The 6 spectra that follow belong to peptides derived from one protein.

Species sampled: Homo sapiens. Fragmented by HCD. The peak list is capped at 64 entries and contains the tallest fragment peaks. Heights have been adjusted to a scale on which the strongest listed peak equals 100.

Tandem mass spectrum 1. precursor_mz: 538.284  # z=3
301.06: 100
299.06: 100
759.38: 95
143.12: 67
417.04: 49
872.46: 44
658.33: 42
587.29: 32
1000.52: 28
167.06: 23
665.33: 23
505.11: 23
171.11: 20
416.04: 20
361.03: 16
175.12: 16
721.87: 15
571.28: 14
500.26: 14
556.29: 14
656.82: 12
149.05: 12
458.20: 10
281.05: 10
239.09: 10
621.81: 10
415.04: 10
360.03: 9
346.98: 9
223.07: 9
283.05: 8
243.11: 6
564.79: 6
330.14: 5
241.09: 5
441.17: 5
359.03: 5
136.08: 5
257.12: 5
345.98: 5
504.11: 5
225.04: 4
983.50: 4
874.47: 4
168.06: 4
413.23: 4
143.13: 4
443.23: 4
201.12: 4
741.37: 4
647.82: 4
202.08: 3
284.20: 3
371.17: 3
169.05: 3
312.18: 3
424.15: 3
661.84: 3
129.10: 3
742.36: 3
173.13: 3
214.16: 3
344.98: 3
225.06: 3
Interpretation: GIISNQQITASSTHR - confident
What each peak is: 175.12 = y(1) +R, 312.18 = y(2) +H, 413.23 = y(3) +T, 500.26 = y(4) +S, 587.29 = y(5) +S, 658.33 = y(6) +A, 759.38 = y(7) +T, 872.46 = y(8) +I, 1000.52 = y(9) +Q, 564.79 = y(10)^2 +Q, 621.81 = y(11)^2 +N, 665.33 = y(12)^2 +S, 721.87 = y(13)^2 +I, 171.11 = b(2) +GI, 284.20 = b(3) +I, 983.50 = y(9)-NH3, 656.82 = y(12)-NH3^2, 143.12 = a(2), 173.13 = internal IS-CO, 201.12 = internal IS, 202.08 = internal SN, 243.11 = internal NQ, 257.12 = internal QQ, 330.14 = internal SNQ, 371.17 = internal NQQ, 443.23 = internal ISNQ, 458.20 = internal SNQQ

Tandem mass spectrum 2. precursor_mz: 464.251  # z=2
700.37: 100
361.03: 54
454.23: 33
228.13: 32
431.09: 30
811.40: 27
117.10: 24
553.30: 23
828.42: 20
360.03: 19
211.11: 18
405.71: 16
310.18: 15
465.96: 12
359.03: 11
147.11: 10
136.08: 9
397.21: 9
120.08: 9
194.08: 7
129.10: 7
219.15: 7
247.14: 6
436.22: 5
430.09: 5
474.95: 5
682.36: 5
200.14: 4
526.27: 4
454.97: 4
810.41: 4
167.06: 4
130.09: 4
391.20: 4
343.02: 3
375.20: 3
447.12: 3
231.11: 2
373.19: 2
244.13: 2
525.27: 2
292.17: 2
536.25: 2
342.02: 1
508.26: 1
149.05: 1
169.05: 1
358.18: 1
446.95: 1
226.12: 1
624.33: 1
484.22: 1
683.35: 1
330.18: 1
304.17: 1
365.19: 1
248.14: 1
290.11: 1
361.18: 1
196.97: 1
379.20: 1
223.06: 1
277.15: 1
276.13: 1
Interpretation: VQFVGSYK - confident
What each peak is: 147.11 = y(1) +K, 310.18 = y(2) +Y, 397.21 = y(3) +S, 454.23 = y(4) +G, 553.30 = y(5) +V, 277.15 = y(5)^2, 700.37 = y(6) +F, 828.42 = y(7) +Q, 228.13 = b(2) +VQ, 375.20 = b(3) +F, 129.10 = y(1)-H2O, 130.09 = y(1)-NH3, 379.20 = y(3)-H2O, 436.22 = y(4)-H2O, 682.36 = y(6)-H2O, 810.41 = y(7)-H2O, 811.40 = y(7)-NH3, 405.71 = y(7)-H2O^2, 211.11 = b(2)-NH3, 358.18 = b(3)-NH3, 200.14 = a(2), 219.15 = internal FV-CO, 226.12 = internal VGS-H2O, 244.13 = internal VGS, 247.14 = internal FV, 248.14 = internal QF-CO, 276.13 = internal QF, 304.17 = internal FVG, 391.20 = internal FVGS, 120.08 = F immonium, 136.08 = Y immonium

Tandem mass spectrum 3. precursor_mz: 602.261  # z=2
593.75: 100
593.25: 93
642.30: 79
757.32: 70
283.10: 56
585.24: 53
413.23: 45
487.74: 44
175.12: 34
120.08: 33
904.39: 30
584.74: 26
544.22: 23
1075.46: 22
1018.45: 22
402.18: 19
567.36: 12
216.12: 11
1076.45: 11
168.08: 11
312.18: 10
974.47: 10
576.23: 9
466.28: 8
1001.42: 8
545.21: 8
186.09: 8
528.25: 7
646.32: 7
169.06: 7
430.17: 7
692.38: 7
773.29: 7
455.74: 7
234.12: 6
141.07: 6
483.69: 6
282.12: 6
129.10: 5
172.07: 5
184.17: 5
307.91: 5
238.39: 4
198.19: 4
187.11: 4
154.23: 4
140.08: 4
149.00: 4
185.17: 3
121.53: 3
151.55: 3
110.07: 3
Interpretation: QGNFDNDTHR - confident
What each peak is: 175.12 = y(1) +R, 312.18 = y(2) +H, 413.23 = y(3) +T, 528.25 = y(4) +D, 642.30 = y(5) +N, 757.32 = y(6) +D, 904.39 = y(7) +F, 1075.46 = y(9) +GN, 186.09 = b(2) +QG, 168.08 = b(2)-H2O, 169.06 = b(2)-NH3, 282.12 = b(3)-H2O, 283.10 = b(3)-NH3, 430.17 = b(4)-NH3, 544.22 = b(5)-H2O, 773.29 = b(7)-H2O, 593.25 = precursor-H2O^2, 593.75 = precursor-NH3^2, 172.07 = internal GN, 110.07 = H immonium, 120.08 = F immonium

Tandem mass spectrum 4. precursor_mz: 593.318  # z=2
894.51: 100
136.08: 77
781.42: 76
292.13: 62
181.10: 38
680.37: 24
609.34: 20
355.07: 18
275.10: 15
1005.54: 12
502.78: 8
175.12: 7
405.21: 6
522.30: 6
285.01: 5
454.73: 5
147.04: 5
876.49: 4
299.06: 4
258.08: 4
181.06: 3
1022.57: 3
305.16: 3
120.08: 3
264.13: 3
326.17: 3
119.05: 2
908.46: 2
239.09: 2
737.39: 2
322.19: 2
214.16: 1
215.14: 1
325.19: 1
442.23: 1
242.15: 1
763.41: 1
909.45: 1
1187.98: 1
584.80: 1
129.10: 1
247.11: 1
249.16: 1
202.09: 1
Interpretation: YQITASSIFR - confident
What each peak is: 175.12 = y(1) +R, 322.19 = y(2) +F, 522.30 = y(4) +SI, 609.34 = y(5) +S, 680.37 = y(6) +A, 781.42 = y(7) +T, 894.51 = y(8) +I, 1022.57 = y(9) +Q, 292.13 = b(2) +YQ, 405.21 = b(3) +I, 305.16 = y(2)-NH3, 763.41 = y(7)-H2O, 876.49 = y(8)-H2O, 1005.54 = y(9)-NH3, 502.78 = y(9)-H2O^2, 275.10 = b(2)-NH3, 264.13 = a(2), 584.80 = precursor-NH3^2, 214.16 = internal QI-CO, 215.14 = internal IT, 242.15 = internal QI, 120.08 = F immonium, 136.08 = Y immonium

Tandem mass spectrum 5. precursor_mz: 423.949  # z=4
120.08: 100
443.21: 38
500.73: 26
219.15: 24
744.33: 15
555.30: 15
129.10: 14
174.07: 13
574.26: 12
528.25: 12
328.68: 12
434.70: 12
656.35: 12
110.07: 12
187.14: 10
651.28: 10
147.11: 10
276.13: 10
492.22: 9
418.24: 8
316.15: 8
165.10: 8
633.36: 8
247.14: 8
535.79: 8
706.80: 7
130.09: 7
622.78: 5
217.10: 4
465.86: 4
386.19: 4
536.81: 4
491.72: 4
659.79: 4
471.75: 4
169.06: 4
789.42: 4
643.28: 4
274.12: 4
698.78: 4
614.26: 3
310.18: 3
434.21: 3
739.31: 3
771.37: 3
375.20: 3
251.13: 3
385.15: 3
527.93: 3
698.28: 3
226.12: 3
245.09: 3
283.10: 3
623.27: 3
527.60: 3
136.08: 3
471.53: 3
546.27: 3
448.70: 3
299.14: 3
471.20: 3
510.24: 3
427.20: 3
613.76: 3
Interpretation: VFQGNFDNDTHRKN(+0.98) - confident
What each peak is: 418.24 = y(3) +RKN(+0.98), 555.30 = y(4) +H, 656.35 = y(5) +T, 328.68 = y(5)^2, 771.37 = y(6) +D, 386.19 = y(6)^2, 443.21 = y(7)^2 +N, 500.73 = y(8)^2 +D, 574.26 = y(9)^2 +F, 659.79 = y(11)^2 +GN, 247.14 = b(2) +VF, 375.20 = b(3) +Q, 546.27 = b(5) +GN, 434.21 = y(7)-H2O^2, 434.70 = y(7)-NH3^2, 491.72 = y(8)-H2O^2, 492.22 = y(8)-NH3^2, 622.78 = y(10)-NH3^2, 651.28 = y(11)-NH3^2, 528.25 = b(5)-H2O, 219.15 = a(2), 276.13 = internal FQ, 510.24 = internal DTHR, 110.07 = H immonium, 120.08 = F immonium

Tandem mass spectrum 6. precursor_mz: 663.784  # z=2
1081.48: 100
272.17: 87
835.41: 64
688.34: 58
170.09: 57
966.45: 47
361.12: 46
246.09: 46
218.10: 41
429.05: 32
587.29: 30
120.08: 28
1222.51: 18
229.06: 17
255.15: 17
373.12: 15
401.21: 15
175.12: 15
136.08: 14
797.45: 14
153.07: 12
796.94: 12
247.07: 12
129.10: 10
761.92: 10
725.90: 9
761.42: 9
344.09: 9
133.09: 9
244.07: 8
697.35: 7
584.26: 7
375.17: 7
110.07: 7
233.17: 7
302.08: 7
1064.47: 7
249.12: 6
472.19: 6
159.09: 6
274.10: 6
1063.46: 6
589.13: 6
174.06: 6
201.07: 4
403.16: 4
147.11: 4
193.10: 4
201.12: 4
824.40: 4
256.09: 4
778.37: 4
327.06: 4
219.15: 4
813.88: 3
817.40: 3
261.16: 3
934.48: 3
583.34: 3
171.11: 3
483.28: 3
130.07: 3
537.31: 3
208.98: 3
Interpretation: NMDMFTWEPR - confident
What each peak is: 175.12 = y(1) +R, 272.17 = y(2) +P, 401.21 = y(3) +E, 587.29 = y(4) +W, 688.34 = y(5) +T, 835.41 = y(6) +F, 966.45 = y(7) +M, 1081.48 = y(8) +D, 246.09 = b(2) +NM, 361.12 = b(3) +D, 255.15 = y(2)-NH3, 817.40 = y(6)-H2O, 1063.46 = y(8)-H2O, 229.06 = b(2)-NH3, 344.09 = b(3)-NH3, 218.10 = a(2), 247.07 = internal MD, 249.12 = internal FT, 120.08 = F immonium, 159.09 = W immonium, 1064.47 = y(8)-H2O isotope

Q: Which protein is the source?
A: EGF-like repeat and discoidin I-like domain-containing protein 3 (EDIL3, O43854).

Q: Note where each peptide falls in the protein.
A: GIISNQQITASSTHR (167-181), YQITASSIFR (333-342), NMDMFTWEPR (345-354), VQFVGSYK (402-409), VFQGNFDNDTHRKN (432-445), QGNFDNDTHR (434-443).

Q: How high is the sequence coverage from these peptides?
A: Sequence coverage is 12% (57 of 480 residues).